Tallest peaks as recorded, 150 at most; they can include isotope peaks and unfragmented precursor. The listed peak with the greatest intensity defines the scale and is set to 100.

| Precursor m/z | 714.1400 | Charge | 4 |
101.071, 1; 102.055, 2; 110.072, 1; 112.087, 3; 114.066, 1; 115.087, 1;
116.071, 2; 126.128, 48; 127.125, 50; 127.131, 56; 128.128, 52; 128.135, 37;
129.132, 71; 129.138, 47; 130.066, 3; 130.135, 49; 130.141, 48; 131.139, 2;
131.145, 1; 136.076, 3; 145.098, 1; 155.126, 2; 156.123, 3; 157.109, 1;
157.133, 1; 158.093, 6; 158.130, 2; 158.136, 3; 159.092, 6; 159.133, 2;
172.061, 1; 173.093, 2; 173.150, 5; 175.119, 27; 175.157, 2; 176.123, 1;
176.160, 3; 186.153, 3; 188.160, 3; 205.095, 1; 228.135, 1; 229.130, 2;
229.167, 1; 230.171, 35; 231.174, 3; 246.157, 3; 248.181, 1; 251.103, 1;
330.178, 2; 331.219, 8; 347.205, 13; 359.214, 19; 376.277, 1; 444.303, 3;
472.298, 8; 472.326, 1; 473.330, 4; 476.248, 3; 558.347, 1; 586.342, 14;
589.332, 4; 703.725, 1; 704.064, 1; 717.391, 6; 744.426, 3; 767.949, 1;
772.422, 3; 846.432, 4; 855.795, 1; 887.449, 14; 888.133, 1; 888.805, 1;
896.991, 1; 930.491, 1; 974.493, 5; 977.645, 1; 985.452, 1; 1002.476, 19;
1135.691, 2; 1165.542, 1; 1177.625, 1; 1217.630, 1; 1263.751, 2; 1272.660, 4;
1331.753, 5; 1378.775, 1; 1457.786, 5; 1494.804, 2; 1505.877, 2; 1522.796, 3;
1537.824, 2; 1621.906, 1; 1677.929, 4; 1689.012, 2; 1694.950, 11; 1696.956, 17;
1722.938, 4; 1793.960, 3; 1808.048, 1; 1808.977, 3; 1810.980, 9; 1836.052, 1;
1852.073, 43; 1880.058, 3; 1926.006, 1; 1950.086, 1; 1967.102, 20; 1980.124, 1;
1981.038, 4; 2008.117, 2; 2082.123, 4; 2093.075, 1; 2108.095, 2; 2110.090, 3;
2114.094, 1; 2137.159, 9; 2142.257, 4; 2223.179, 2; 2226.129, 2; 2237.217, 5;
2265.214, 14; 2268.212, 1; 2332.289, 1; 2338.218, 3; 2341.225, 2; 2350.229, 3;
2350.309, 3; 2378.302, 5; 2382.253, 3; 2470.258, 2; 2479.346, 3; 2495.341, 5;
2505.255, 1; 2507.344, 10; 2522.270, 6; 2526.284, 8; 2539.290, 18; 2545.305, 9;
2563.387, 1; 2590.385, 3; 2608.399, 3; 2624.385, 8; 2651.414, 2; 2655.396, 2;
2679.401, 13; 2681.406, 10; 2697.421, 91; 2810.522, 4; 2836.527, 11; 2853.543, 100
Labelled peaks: 2853.543 prec, 129.132 reporter, 127.131 reporter, 128.128 reporter, 127.125 reporter, 130.135 reporter, 126.128 reporter, 130.141 reporter, 129.138 reporter, 1852.073 y11, 128.135 reporter, 230.171 tag ion, 175.119 y1, 1967.102 y12, 359.214 b1, 1002.476 b6, 2265.214 b12, 887.449 b5, 586.342 b3, 347.205 y3, 2507.344 b14, 2137.159 b11, 472.298 b2, 331.219 a1, 717.391 y6, 159.092 imm W, 158.093 y1-NH3, 2495.341 y16, 2378.302 b13, 974.493 y8, 1331.753 y9, 2237.217 a12, 846.432 y7, 2082.123 y13, 589.332 y5, 2608.399 b15, 2479.346 a14, 1522.796 b8, 136.076 imm Y, 2590.385 b15-H2O, 476.248 y4, 2350.309 a13, 1880.058 b9, 112.087 imm R-NH3, 444.303 a2, 2382.253 y15, 246.157 y2, 744.426 a4, 231.174 tag ion M+1, 772.422 b4, 1494.804 a8, 229.130 y2-NH3, 2008.117 b10, 1689.012 y10, 131.139 reporter, 102.055 imm E, 330.178 y3-NH3, 173.093 int TA, 176.123 y1 M+1, 131.145 reporter, 1980.124 a10, 157.109 y1-H2O, 1950.086 y12-NH3, 2268.212 y14, 558.347 a3, 1165.542 b7, 228.135 int LN, 145.098 int TA-CO, 985.452 b6-NH3, 101.071 imm Q
Peptide matches:
- [TMT6plex]-ELNWDDYK[TMT6plex]K[TMT6plex]QEQLETAR, 99%
Mods: a TMT 6/10/11-plex tag on the N-terminus, a TMT 6/10/11-plex tag on K8 and a TMT 6/10/11-plex tag on K9; Chemical formula: C118[13C]12H204N29[15N]3O39; Monoisotopic mass: 2852.5277 Da; Bond coverage: 16 of 16; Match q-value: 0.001; Organism: Homo sapiens; Observed mass: 2852.531 Da; Order not fixed by the main ion series: none

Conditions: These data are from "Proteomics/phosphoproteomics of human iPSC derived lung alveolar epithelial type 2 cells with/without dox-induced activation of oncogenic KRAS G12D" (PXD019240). The sample material stems from Homo sapiens. Experimental condition: strain: iPSC line with NKX2-1 GFP and SFTPC tdTomato reporters; material: iPSC-derived alveolar epithelial type 2 cells; genotype: doxycycline-inducible KRAS G12D in AAVS1; extract: whole proteome; tmt mix: doxycycline vs vehicle. Enzyme: trypsin. Instrument used: Q Exactive HF-X. The peak lists were processed by MaxQuant, which moves fragments of known charge to their 1+ m/z.